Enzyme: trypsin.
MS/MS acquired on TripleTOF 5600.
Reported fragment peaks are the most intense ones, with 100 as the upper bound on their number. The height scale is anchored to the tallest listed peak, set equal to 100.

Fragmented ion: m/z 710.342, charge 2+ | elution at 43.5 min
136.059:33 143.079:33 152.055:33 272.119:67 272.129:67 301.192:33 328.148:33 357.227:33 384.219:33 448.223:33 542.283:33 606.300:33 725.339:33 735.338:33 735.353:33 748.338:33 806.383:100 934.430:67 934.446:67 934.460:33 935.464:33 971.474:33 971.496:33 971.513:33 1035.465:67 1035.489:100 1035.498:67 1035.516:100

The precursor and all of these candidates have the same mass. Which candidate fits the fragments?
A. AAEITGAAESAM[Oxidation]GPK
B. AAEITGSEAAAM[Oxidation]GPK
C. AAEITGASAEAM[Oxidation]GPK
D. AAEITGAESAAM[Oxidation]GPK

A - AAEITGAAESAM[Oxidation]GPK.

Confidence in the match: 0.99
Identified fragments: {"301.192": "y3", "448.223": "y4", "606.300": "y6", "735.338": "y7", "806.383": "y8", "934.430": "y10", "1035.489": "y11", "143.079": "b2", "272.129": "b3", "971.496": "y11-CH4SO"}